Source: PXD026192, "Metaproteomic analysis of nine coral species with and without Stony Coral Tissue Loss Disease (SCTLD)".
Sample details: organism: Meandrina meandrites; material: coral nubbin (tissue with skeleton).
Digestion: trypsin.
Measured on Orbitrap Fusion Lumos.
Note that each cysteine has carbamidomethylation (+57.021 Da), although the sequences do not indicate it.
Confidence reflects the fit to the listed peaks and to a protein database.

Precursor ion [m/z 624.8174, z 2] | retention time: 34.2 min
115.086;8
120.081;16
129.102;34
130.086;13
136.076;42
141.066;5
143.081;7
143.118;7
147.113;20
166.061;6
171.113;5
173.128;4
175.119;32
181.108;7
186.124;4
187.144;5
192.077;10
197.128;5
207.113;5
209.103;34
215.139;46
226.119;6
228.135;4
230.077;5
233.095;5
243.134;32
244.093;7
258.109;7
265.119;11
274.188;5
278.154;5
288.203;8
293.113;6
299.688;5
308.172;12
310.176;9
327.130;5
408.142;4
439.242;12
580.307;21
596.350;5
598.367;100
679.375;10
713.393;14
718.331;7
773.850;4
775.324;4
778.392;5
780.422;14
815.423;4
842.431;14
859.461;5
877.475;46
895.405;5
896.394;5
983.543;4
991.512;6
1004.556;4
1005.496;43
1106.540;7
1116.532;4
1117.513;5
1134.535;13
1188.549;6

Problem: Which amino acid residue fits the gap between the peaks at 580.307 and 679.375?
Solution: It works out to 99.068, which fits valine (V) (residue mass 99.068).

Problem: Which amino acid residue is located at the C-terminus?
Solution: Arginine, R.

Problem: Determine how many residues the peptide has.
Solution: 11 amino acid residues.

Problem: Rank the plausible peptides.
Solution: AADNPTVYEIR
Probability: 0.99

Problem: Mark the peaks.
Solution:
- y7, 877.475
- immonium Y, 136.076
- y1, 175.119
- y4, 580.307
- y6, 780.422
- y7²⁺, 439.242
- y5, 679.375
- y2, 288.203
- a2, 115.086
- b2, 143.081
- y9, 1106.540
- b3, 258.109
- y8, 991.512
- internal-DNP, 327.130
- y7-H2O, 859.461

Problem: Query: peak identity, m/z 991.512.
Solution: For m/z 991.512, the assignment is y8: the last 8 residues (NPTVYEIR), charge 1+.